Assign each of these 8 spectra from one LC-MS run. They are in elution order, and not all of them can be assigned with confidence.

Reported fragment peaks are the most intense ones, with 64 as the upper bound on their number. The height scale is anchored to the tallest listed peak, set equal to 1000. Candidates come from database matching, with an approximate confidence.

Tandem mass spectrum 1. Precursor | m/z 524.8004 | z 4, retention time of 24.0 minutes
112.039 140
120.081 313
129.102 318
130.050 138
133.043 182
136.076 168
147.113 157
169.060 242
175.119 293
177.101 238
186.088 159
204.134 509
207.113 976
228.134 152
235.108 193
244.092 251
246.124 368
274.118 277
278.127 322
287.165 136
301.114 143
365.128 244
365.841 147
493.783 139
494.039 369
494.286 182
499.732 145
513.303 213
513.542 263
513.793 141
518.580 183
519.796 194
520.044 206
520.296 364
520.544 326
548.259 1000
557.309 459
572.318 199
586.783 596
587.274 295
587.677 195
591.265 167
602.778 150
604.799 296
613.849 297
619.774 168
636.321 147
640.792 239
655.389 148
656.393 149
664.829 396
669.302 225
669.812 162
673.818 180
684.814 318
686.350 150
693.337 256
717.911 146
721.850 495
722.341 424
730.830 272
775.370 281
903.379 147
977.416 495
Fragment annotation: 136.076 is imm. Y, 175.119 is y1, 287.165 is b4^2, 520.296 is precursor-18^4, 520.544 is precursor-17^4, 557.309 is y10^2, 572.318 is y5, 613.849 is y11^2, 686.350 is y6, 717.911 is y13-18^2
Potential peptides:
  YRPRAP(ox)IIAVTRNPQTAR (outside chance, 30%)
  YRP(ox)RAPIIAVTRNPQTAR (outside chance, 5%)
Same sequence; the site is what is uncertain.
Observed mass: 2095.172 Da

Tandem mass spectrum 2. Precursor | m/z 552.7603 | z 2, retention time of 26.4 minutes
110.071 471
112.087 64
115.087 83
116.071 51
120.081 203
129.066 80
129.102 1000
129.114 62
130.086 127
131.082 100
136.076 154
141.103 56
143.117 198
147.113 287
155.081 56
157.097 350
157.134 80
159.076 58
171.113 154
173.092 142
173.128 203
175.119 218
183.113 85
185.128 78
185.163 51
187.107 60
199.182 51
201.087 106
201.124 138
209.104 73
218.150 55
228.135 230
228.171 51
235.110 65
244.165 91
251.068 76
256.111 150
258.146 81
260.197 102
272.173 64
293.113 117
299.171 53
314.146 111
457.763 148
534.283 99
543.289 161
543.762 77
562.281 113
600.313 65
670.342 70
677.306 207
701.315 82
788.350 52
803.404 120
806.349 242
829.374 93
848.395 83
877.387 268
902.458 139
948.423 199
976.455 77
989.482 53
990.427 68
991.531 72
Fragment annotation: 129.102 is a1, 130.086 is y1-17, 147.113 is y1, 157.097 is b1, 228.135 is b2, 258.146 is y2-18, 299.171 is b3, 543.762 is precursor-18^2, 562.281 is y5, 677.306 is y6, 806.349 is y7, 829.374 is b8, 877.387 is y8, 948.423 is y9
Potential peptides:
  (carb)-LAAEDATNEK (probable, 85%)
Observed mass: 1103.506 Da

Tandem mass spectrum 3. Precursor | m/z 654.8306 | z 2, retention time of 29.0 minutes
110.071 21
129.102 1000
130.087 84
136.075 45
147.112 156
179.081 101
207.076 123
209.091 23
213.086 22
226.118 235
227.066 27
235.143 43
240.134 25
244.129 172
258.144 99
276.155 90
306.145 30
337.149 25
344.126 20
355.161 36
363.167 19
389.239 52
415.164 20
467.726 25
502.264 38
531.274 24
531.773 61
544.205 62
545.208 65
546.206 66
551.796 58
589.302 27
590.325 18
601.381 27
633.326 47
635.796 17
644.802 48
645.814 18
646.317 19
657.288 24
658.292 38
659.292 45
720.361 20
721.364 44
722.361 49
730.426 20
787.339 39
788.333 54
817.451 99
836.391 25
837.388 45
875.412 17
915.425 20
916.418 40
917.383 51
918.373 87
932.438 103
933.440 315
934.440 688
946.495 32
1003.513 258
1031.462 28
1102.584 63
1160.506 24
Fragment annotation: 129.102 is y1-18, 130.087 is y1-17, 136.075 is imm. Y, 147.112 is y1, 179.081 is a1, 207.076 is b1, 306.145 is b2, 363.167 is b3, 502.264 is y9^2, 551.796 is y10^2, 601.381 is y5, 646.317 is precursor-17^2, 730.426 is y6, 817.451 is y7, 946.495 is y8, 1003.513 is y9, 1102.584 is y10
Potential peptides:
  (carb)-YVGESEANIRK (probable, 90%)
Observed mass: 1307.647 Da

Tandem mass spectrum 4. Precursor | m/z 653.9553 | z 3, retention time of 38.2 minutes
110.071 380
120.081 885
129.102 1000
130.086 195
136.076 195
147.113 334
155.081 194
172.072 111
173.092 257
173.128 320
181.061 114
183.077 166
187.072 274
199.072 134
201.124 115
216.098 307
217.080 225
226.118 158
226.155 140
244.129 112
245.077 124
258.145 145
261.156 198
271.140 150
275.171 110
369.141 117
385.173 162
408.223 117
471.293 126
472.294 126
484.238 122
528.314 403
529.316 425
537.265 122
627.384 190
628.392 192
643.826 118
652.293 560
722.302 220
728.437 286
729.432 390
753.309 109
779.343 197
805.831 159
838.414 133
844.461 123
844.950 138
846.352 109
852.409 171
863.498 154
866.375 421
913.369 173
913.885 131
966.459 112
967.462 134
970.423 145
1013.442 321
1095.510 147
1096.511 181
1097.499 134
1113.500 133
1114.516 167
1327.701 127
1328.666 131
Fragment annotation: 120.081 is imm. F, 129.102 is y1-18, 130.086 is y1-17, 147.113 is y1, 258.145 is y2-18, 779.343 is y7, 846.352 is b9, 866.375 is y8, 1013.442 is y9
Potential peptides:
  GSSETPATDVFSSTEEGEK as its M+2 isotope (probable, 90%)
Observed mass: 1958.844 Da (M+2 peak)

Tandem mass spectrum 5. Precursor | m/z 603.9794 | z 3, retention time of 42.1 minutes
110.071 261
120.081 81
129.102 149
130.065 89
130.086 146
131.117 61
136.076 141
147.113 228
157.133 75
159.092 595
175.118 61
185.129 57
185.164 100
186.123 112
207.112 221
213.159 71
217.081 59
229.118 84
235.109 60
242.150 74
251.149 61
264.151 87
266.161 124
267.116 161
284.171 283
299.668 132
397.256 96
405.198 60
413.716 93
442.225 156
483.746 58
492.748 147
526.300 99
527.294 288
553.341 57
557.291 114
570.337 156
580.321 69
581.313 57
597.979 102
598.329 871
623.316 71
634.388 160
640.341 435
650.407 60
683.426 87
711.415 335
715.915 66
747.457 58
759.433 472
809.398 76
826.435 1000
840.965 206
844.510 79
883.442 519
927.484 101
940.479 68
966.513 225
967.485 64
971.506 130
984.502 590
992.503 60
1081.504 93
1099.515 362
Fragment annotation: 110.071 is imm. H, 129.102 is y1-18, 130.086 is y1-17, 147.113 is y1, 157.133 is AL-28 internal, 159.092 is imm. W, 185.129 is AL internal, 217.081 is DT internal, 229.118 is LD internal, 251.149 is LH internal, 264.151 is b4^2, 266.161 is y2-18, 284.171 is y2, 299.668 is b5^2, 397.256 is y3, 405.198 is y6-17^2, 413.716 is y6^2, 442.225 is y7^2, 492.748 is y8^2, 526.300 is y4, 527.294 is b4, 570.337 is a5, 580.321 is b5-18, 597.979 is precursor-18^3, 598.329 is b5, 623.316 is y5-17, 640.341 is y5, 711.415 is b6, 809.398 is y6-17, 826.435 is b7, 883.442 is y7, 927.484 is b8, 967.485 is b9-17, 984.502 is b9, 1081.504 is y9-18, 1099.515 is y9
Potential peptides:
  QRLQ(deam)ALDTGWNELHK (uncertain, 50%)
  Q(deam)RLQALDTGWNELHK (uncertain, 50%)
Same sequence; the site is what is uncertain.
Observed mass: 1808.916 Da

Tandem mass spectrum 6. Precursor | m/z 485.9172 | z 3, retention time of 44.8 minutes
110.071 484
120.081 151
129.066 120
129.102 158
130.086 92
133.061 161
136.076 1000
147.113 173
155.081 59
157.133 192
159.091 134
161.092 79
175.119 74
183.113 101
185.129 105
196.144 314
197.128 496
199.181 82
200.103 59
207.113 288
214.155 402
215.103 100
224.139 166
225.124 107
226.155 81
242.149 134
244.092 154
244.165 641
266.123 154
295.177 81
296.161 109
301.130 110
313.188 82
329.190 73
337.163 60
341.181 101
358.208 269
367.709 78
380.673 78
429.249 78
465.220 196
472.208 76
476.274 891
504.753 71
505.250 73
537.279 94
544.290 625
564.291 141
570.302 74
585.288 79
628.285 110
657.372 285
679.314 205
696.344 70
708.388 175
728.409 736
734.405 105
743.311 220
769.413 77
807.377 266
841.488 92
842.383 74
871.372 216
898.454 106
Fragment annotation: 110.071 is imm. H, 161.092 is a2, 175.119 is y1, 341.181 is y6-17^2, 472.208 is y4, 504.753 is y9-18^2, 505.250 is y9-17^2, 570.302 is y10^2, 585.288 is y5, 769.413 is y7, 898.454 is y8
Potential peptides:
  TSQLQEALLHCGR (favoured, 70%)
Observed mass: 1454.730 Da

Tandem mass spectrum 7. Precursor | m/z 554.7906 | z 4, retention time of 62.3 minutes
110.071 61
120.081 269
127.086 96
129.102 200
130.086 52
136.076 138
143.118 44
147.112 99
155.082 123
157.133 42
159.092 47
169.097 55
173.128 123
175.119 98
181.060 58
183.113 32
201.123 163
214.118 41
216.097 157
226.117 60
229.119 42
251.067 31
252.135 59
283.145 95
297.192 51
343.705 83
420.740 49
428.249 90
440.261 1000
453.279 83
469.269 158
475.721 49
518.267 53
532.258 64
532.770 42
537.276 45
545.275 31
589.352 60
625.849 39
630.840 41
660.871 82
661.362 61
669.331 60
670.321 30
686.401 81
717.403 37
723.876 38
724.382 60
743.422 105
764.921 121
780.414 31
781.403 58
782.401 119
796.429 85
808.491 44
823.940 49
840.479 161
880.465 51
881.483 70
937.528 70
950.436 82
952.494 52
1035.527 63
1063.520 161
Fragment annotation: 120.081 is imm. F, 136.076 is imm. Y, 175.119 is y1, 216.097 is b2, 252.135 is PPG internal, 343.705 is y6^2, 420.740 is y8^2, 469.269 is y9^2, 589.352 is y5, 686.401 is y6, 743.422 is y7, 840.479 is y8, 937.528 is y9
Potential peptides:
  SQPSYDRPSFLPPGPGLMLR as its M+1 isotope (probable, 90%)
Observed mass: 2215.133 Da (M+1 peak)

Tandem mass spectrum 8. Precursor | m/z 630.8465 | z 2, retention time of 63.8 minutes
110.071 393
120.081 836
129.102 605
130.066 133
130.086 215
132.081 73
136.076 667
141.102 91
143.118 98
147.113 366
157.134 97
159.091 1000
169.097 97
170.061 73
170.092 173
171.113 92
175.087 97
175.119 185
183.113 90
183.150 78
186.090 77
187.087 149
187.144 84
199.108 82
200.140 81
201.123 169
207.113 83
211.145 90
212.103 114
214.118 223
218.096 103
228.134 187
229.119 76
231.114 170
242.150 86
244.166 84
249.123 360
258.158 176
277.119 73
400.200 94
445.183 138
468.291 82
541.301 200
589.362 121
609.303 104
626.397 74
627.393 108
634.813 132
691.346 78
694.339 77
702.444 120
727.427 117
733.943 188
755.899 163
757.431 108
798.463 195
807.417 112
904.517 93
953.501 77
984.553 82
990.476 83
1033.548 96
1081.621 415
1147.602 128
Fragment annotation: 129.102 is y1-18, 130.086 is y1-17, 147.113 is y1, 159.091 is imm. W, 200.140 is a2, 228.134 is b2, 589.362 is y5, 702.444 is y6, 904.517 is y7, 1033.548 is y8, 1147.602 is y9
Potential peptides:
  INEW(ox)LTLVEK (favoured, 75%)
Observed mass: 1259.678 Da

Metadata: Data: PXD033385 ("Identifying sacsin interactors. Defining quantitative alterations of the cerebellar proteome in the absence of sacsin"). Organisms in this study: Homo sapiens and Mus musculus. Sample conditions: strain: C57BL/6; material: cerebellum; genotype: wild type; extract: whole tissue lysate (8 M urea); method: Orbitrap Exploris 480. Protein cleavage by trypsin. Dissociation method: HCD.